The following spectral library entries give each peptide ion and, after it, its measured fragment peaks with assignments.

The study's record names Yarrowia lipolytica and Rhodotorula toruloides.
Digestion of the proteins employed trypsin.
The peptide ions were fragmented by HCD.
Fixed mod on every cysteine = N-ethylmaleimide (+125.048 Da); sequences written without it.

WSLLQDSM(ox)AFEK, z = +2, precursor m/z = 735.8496
(129.10, 5)[y1-H2O+] (130.06, 16) (132.08, 5)
(147.11, 10)[y1+] (156.08, 3) (159.09, 50)[immonium W]
(170.06, 6) (199.18, 9)[int LL-CO] (201.12, 3)[int SL]
(227.18, 5)[int LL] (228.11, 6) (239.08, 5)
(242.15, 5)[int LQ] (246.12, 11)[a2+] (256.11, 31)[b2-H2O+]
(257.09, 15) (258.14, 7)[y2-H2O+] (274.12, 33)[b2+]
(276.16, 9)[y2+] (314.21, 4)[int SLL] (342.18, 7)
(357.18, 4)[int LQD] (369.19, 65)[b3-H2O+] (370.18, 8)
(387.20, 24)[b3+] (423.22, 12)[y3+] (455.27, 3)
(470.26, 3)[int LLQD] (472.29, 11)[a4+] (477.21, 7)[y8-H2O++]
(483.26, 3) (486.21, 6)[y8++] (494.26, 9)[y4+]
(500.29, 10)[b4+] (542.75, 9)[y9++] (599.30, 9)[y10++]
(628.35, 4)[b5+] (641.30, 3)[y5+] (664.33, 4)[y6-CH4SO+]
(686.33, 3) (695.34, 6) (703.85, 4)[parent-CH4SO++]
(713.34, 3) (718.33, 10) (726.36, 3)
(726.85, 7)[parent-H2O++] (727.34, 16)[parent-NH3++] (728.33, 27)[y6+]
(779.36, 12)[y7-CH4SO+] (825.33, 3) (843.36, 61)[y7+]
(889.40, 3) (890.39, 10) (907.42, 23)[y8-CH4SO+]
(953.41, 8)[y8-H2O+] (954.39, 29)[y8-NH3+] (971.41, 100)[y8+]
(1020.50, 22)[y9-CH4SO+] (1084.50, 80)[y9+] (1133.58, 14)[y10-CH4SO+]
(1197.58, 51)[y10+] (1220.61, 11)[y11-CH4SO+] (1266.61, 3)[y11-H2O+]
(1284.61, 43)[y11+]
Match confidence: 0.99

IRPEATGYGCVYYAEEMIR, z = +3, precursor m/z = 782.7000
(136.08, 55)[immonium Y] (147.11, 14) (171.11, 21)
(175.12, 13)[y1+] (178.31, 15) (181.10, 21)
(185.13, 10) (199.11, 17) (201.07, 15)
(252.14, 20) (269.11, 27) (270.15, 28)
(298.21, 12) (299.14, 9) (313.19, 10)
(327.20, 10) (341.18, 39) (377.20, 10)
(384.23, 9) (394.21, 27) (412.22, 53)
(448.24, 15) (497.31, 8) (519.22, 14)
(525.31, 21) (548.29, 22)[y4+] (587.27, 12)[b10++]
(596.35, 9) (620.83, 14) (628.30, 9)[b11-NH3++]
(634.31, 15) (677.34, 31)[y5+] (725.40, 11)[b7+]
(747.39, 13) (748.38, 72)[y6+] (773.39, 17)
(804.42, 38) (888.46, 15)[b8+] (911.44, 70)[y7+]
(912.43, 10) (945.49, 24)[b9+] (965.51, 11)
(967.48, 37) (968.49, 52) (1014.51, 22)
(1038.52, 55) (1039.52, 100) (1066.56, 9)
(1074.51, 82)[y8+] (1151.61, 29) (1152.61, 60)
(1153.59, 29) (1173.56, 60)[y9+] (1222.65, 16)
(1223.65, 47) (1244.62, 20)[a11+] (1266.66, 14)
(1272.62, 32)[b11+] (1278.63, 22) (1294.69, 32)
(1295.64, 14) (1365.73, 34) (1435.69, 22)[b12+]
(1466.77, 17)
Match confidence: 0.99

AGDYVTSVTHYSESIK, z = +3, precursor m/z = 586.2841
(129.07, 16)[b2+] (129.10, 5)[y1-H2O+] (130.09, 4)[y1-NH3+]
(136.08, 25)[immonium Y] (147.11, 10)[y1+] (172.11, 4)
(173.13, 3)[int VT-CO] (178.32, 6) (189.09, 3)[int TS]
(201.12, 3)[int VT] (235.15, 7)[int YV-CO] (244.09, 31)[b3+]
(251.10, 14)[int YS] (260.20, 3)[y2+] (263.14, 4)[int YV]
(270.15, 5) (279.10, 8)[int DY] (288.13, 3)
(297.12, 3) (306.15, 4) (336.12, 6)[int GDY]
(347.23, 5)[y3+] (379.16, 19)[a4+] (407.16, 9)[b4+]
(432.22, 3)[y7++] (433.21, 3) (435.19, 3)[int GDYV]
(452.23, 3) (460.22, 4) (478.23, 5)[a5+]
(482.74, 10)[y8++] (506.22, 3)[b5+] (523.26, 4)
(532.28, 9)[y9++] (563.31, 8)[y5+] (575.79, 24)[y10++]
(577.29, 3) (580.30, 7) (581.32, 5)
(592.29, 3) (617.32, 5)[y11-H2O++] (626.32, 100)[y11++]
(666.85, 10)[y12-H2O++] (675.85, 82)[y12++] (726.37, 12)[y6+]
(731.41, 3) (748.38, 5)[y13-H2O++] (757.39, 32)[y13++]
(767.32, 11) (794.37, 3) (805.89, 3)[y14-H2O++]
(814.90, 34)[y14++] (834.41, 6)[y15-H2O++] (843.41, 41)[y15++]
(863.43, 17)[y7+] (905.41, 3) (959.53, 3)
(964.48, 25)[y8+] (973.52, 3) (1063.55, 6)[y9+]
(1087.51, 4) (1150.58, 14)[y10+] (1251.63, 19)[y11+]
(1557.82, 3)
Match confidence: 0.99

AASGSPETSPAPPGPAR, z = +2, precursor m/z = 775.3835
(115.09, 3)[a2+] (130.73, 3) (143.08, 3)[b2+]
(145.06, 2)[int SG] (175.12, 3)[y1+] (178.32, 4)
(185.09, 2)[int SP] (198.09, 2) (199.11, 3)[int PE-CO]
(214.08, 2)[int SGS-H2O] (227.10, 8)[int PE] (230.11, 3)[b3+]
(232.09, 3)[int SGS] (269.12, 2)[b4-H2O+] (285.12, 5)
(303.13, 4)[int ASGS] (310.14, 3) (311.14, 4)
(328.15, 8) (329.14, 4)[int SGSP] (338.15, 5)
(343.21, 3)[y3+] (346.17, 4)[a5+] (356.16, 11)[b5-H2O+]
(374.17, 13)[b5+] (397.17, 4) (400.23, 2)[y4+]
(415.18, 4)[int SPET] (497.28, 8)[y5+] (559.23, 2)
(570.79, 2) (577.31, 4)[y6-NH3+] (579.80, 8)[y12-H2O++]
(582.25, 2)[b7-H2O+] (583.27, 4)[int PETSPA] (588.80, 51)[y12++]
(588.91, 2) (594.34, 49)[y6+] (600.26, 2)[b7+]
(623.31, 3)[y13-H2O++] (632.32, 7)[y13++] (651.82, 2)[y14-H2O++]
(665.37, 3)[y7+] (683.30, 4)[b8-H2O+] (695.34, 2)[y15-H2O++]
(701.31, 4)[b8+] (704.35, 4)[y15++] (752.32, 4)
(757.37, 5) (762.43, 68)[y8+] (766.38, 11)[parent-H2O++]
(770.33, 6)[b9-H2O+] (788.34, 6)[b9+] (814.36, 2)
(849.46, 28)[y9+] (938.42, 6)[b11-H2O+] (950.50, 26)[y10+]
(956.43, 9)[b11+] (1079.55, 10)[y11+] (1158.60, 2)[y12-H2O+]
(1176.60, 100)[y12+] (1263.63, 6)[y13+] (1320.65, 5)[y14+]
(1407.68, 3)[y15+]
Match confidence: 0.99

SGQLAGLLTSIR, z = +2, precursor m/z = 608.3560
(117.07, 2)[a2+] (120.08, 1) (129.07, 2)[int AG]
(136.08, 2) (145.06, 6)[b2+] (157.13, 1)[int LA-CO]
(162.09, 5) (175.12, 3)[y1+] (178.32, 4)
(185.13, 1)[int LA] (186.09, 3)[int GQ] (197.13, 1)
(214.15, 1)[int QL-CO] (242.15, 2)[int QL] (245.12, 3)[a3+]
(255.11, 1)[b3-H2O+] (272.16, 1) (273.12, 38)[b3+]
(288.20, 2)[y2+] (296.16, 1) (299.14, 4)
(299.17, 2)[int GQL] (327.17, 1) (341.18, 3)
(344.16, 5) (346.21, 2) (358.21, 5)[y3-NH3+]
(368.19, 2)[b4-H2O+] (369.18, 2)[b4-NH3+] (375.24, 6)[y3+]
(386.20, 15)[b4+] (412.22, 5) (422.20, 3)
(429.24, 4)[a5+] (439.23, 4)[b5-H2O+] (440.21, 4)[b5-NH3+]
(454.26, 1) (457.24, 12)[b5+] (466.27, 1)
(469.24, 1) (476.28, 17)[y4+] (479.22, 3)
(496.25, 3)[b6-H2O+] (497.23, 2)[b6-NH3+] (514.26, 3)[b6+]
(527.32, 7)[y10-H2O++] (582.32, 2) (589.26, 1)
(589.37, 25)[y5+] (599.35, 6)[parent-H2O++] (627.35, 3)[b7+]
(634.70, 1) (702.45, 11)[y6+] (740.43, 2)[b8+]
(741.46, 1)[y7-H2O+] (742.44, 1)[y7-NH3+] (759.31, 2)
(759.47, 100)[y7+] (830.51, 89)[y8+] (830.69, 1)
(839.46, 1) (841.48, 1)[b9+] (943.59, 46)[y9+]
Match confidence: 0.99